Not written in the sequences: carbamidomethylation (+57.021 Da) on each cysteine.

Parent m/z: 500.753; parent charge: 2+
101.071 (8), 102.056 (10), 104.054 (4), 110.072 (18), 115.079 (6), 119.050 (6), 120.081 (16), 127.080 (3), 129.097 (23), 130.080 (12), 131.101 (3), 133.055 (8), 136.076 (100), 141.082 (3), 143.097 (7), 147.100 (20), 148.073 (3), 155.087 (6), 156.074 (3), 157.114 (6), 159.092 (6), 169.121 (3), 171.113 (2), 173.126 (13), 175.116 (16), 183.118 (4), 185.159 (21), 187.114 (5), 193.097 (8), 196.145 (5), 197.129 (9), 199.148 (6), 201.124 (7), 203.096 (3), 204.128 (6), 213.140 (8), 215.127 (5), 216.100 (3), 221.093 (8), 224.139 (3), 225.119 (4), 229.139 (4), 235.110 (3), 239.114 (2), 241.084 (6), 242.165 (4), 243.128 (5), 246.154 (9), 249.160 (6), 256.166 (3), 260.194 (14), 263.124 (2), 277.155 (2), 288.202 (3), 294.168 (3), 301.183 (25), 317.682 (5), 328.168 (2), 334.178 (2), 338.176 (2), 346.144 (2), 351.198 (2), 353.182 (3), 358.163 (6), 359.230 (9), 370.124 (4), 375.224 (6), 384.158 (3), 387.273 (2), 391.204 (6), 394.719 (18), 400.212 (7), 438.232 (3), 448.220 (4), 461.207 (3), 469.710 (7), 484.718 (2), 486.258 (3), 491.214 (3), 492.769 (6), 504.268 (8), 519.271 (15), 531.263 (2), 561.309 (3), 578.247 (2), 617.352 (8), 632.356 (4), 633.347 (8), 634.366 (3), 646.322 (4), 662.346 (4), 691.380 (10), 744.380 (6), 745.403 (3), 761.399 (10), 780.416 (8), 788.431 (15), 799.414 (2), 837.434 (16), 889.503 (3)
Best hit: YGYIEDLK
P(correct): 0.85
Mods: none
Elemental formula: C47H69N9O15
Theoretical neutral mass: 999.4913 Da
Intensity explained: 27%
Cleavages seen: 6 of 7
Cleavage: one end was not made by the enzyme
Order not fixed by the main ion series: L7-K8
Annotated peaks: 102.056 immonium E | 136.076 immonium Y | 193.097 a2+ | 221.093 b2+ | 260.194 y2+ | 334.178 internal-GYI | 358.163 internal-IED | 375.224 y3+ | 384.158 b3+ | 486.258 y4-H2O+ | 504.268 y4+ | 617.352 y5+ | 780.416 y6+ | 837.434 y7+

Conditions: Sample source (organism): Homo sapiens. Conditions of this sample: material: saliva. The digest was prepared with trypsin. For these measurements the instrument was Q Exactive.